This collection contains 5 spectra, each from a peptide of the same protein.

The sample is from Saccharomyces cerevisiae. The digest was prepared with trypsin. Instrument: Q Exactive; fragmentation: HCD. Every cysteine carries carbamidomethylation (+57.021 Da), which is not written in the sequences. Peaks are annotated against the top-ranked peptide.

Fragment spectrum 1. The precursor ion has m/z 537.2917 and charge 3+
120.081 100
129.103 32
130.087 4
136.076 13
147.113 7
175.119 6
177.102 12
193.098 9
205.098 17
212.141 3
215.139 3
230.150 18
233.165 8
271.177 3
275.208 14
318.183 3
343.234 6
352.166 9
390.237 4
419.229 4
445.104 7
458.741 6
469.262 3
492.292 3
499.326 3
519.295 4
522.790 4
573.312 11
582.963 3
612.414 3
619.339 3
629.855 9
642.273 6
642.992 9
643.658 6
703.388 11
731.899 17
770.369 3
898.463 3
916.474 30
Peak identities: y1 at 147.11, y2 at 275.21, y3 at 390.24, y5 at 619.34, y8 at 916.47, y8(2+) at 458.74, y9(2+) at 522.79, y10(2+) at 573.31, y11(2+) at 629.86, y12(2+) at 703.39, y12(3+) at 469.26, y13(2+) at 731.90, b2 at 205.10, b3 at 352.17, y1-18 at 129.10, y1-17 at 130.09, y8-18 at 898.46, a2 at 177.10, int TK-18 at 212.14, int IT at 215.14, int TK at 230.15, int GFI at 318.18, int ITK at 343.23, int GFIT at 419.23, int PAETQD at 642.27, imm. F at 120.08
Hits:
1) FGFITKPAETQDKK, probability 0.99

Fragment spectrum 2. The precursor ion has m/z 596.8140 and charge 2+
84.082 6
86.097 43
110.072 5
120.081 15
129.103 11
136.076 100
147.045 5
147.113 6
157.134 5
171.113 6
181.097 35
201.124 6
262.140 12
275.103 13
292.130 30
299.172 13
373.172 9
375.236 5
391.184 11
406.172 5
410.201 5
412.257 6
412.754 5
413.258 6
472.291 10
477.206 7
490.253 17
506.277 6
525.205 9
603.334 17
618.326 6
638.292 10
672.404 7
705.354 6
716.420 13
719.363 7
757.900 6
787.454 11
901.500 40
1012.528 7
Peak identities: y1 at 147.11, y2 at 262.14, y3 at 391.18, y4 at 490.25, y5 at 603.33, y6 at 716.42, y7 at 787.45, y8 at 901.50, b2 at 292.13, b3 at 406.17, b4 at 477.21, y1-18 at 129.10, y3-18 at 373.17, y9-17 at 1012.53, y9-18(2+) at 506.28, b2-17 at 275.10, int NAI at 299.17, int NAII at 412.26, imm. K-17 at 84.08, imm. L/I at 86.10, imm. Y at 136.08
Hits:
1) YQNAIIVEDK, probability 0.99

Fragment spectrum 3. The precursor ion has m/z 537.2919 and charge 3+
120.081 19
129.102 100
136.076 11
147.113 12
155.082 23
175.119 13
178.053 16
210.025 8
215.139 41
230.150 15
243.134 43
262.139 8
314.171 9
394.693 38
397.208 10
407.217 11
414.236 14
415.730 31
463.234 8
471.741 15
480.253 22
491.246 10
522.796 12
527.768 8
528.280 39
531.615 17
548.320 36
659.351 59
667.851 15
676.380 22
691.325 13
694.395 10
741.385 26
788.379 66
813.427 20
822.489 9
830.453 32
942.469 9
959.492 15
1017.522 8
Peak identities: y1 at 147.11, y2 at 262.14, y4 at 491.25, y6 at 691.33, y7 at 788.38, y7(2+) at 394.69, y9 at 1017.52, y12(2+) at 667.85, y13(2+) at 741.39, b6 at 694.40, b7 at 822.49, y1-18 at 129.10, b4-17 at 463.23, b6-18 at 676.38, prec-17(3+) at 531.62, imm. F at 120.08
Hits:
1) KFGFITKPAETQDK, probability 0.99

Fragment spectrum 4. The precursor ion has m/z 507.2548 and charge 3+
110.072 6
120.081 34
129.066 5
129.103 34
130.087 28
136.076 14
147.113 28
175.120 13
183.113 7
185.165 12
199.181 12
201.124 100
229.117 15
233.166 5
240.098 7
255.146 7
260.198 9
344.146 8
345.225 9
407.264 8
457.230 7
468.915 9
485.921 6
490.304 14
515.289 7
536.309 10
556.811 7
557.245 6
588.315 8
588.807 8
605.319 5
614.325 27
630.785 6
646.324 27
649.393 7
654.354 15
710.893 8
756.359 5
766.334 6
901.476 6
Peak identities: y1 at 147.11, y2 at 260.20, y3 at 407.26, y4 at 536.31, y5 at 649.39, y7 at 901.48, y8(2+) at 515.29, y9(2+) at 588.81, y10(2+) at 646.32, y11(3+) at 468.92, b2 at 229.12, b3 at 344.15, b9(2+) at 557.25, b10(2+) at 630.79, y1-18 at 129.10, y1-17 at 130.09, y9-64(2+) at 556.81, y10-64(2+) at 614.33, a2 at 201.12, prec-64(3+) at 485.92, imm. H at 110.07, imm. F at 120.08
Hits:
1) DLDM(ox)KDHLEFLK, probability 0.99

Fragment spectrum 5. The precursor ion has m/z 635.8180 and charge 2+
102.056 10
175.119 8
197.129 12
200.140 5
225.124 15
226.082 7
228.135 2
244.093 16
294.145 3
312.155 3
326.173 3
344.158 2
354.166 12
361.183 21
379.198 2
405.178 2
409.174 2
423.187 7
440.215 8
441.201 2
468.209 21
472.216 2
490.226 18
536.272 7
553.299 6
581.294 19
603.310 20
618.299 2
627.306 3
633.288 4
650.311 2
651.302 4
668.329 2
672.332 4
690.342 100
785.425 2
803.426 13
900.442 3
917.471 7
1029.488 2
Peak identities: y1 at 175.12, y3 at 361.18, y4 at 490.23, y5 at 603.31, y6 at 690.34, y7 at 803.43, y8 at 917.47, b2 at 225.12, b3 at 354.17, b4 at 468.21, b5 at 581.29, b6 at 668.33, y3-17 at 344.16, y4-18 at 472.22, y6-18 at 672.33, y8-17 at 900.44, y9-17 at 1029.49, b6-18 at 650.31, b6-17 at 651.30, a2 at 197.13, a3 at 326.17, a4 at 440.22, a5 at 553.30, prec-17(2+) at 627.31, int NI-28 at 200.14, int EN-18 at 226.08, int NI at 228.14, int EN at 244.09, imm. E at 102.06
Hits:
1) (pyro)-QLENISLEGER, probability 0.99

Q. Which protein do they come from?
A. 5'-3' exoribonuclease 1 (XRN1, P22147).